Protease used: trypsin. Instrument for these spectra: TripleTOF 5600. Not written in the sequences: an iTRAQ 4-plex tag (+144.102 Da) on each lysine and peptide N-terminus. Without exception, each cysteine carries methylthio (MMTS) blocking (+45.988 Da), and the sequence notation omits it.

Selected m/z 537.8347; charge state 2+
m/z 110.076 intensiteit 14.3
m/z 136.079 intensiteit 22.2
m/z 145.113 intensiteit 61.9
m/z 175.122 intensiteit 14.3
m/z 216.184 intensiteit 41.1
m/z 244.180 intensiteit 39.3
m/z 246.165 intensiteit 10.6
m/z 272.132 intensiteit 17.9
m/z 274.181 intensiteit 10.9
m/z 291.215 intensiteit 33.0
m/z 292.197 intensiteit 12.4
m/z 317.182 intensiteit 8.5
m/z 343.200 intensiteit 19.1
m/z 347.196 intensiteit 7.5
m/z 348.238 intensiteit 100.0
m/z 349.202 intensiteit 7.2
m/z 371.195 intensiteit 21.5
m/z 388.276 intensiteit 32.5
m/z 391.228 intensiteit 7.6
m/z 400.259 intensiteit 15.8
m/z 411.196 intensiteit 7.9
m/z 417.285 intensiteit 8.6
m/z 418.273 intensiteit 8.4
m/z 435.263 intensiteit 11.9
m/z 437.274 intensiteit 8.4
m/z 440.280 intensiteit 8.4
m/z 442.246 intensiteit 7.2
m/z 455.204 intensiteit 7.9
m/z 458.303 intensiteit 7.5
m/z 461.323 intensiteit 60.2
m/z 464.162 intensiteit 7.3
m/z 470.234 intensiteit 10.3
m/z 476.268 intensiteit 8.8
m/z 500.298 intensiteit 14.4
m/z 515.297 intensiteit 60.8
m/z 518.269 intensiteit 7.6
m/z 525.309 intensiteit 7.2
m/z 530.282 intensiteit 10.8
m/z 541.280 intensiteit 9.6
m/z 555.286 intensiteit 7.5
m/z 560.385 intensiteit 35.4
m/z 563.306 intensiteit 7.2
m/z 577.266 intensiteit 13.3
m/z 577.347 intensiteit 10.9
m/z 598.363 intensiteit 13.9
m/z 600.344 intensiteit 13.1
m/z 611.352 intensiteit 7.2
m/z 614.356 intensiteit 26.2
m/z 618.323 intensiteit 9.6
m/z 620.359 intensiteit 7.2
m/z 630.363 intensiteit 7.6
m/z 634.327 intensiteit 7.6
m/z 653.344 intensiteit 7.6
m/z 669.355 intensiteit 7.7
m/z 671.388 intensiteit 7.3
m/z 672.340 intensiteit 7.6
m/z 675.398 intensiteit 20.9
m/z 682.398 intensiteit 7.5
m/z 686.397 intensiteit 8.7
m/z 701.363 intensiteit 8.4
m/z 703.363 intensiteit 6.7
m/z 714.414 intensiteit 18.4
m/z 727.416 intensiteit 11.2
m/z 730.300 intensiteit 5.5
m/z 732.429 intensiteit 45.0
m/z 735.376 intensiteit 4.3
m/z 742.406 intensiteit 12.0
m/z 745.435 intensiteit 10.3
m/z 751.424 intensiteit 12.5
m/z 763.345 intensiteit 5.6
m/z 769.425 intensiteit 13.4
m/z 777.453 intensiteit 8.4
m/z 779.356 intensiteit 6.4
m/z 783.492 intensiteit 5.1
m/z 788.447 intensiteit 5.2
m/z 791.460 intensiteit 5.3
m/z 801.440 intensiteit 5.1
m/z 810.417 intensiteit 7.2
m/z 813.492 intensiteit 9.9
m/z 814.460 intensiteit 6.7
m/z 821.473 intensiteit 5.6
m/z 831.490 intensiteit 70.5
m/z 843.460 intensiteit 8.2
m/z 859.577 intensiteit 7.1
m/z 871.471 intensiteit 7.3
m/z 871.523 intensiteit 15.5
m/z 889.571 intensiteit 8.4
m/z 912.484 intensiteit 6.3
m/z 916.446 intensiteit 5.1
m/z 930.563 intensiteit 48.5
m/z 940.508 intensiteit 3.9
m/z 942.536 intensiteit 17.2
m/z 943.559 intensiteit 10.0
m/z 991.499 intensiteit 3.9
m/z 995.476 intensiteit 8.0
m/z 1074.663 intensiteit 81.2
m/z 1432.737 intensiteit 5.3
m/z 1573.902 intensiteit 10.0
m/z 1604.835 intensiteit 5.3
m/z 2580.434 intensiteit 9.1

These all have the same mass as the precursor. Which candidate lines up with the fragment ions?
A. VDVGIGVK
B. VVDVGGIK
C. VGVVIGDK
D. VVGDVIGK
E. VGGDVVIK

D fits best.

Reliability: high, 99%
Ions assigned: 348.238: y2, 831.490: y7, 515.297: b4, 461.323: y3, 732.429: y6, 216.184: a1, 244.180: b1, 560.385: y4, 291.215: y1, 614.356: b5, 371.195: int(VGDV), 714.414: y6-H2O, 813.492: y7-H2O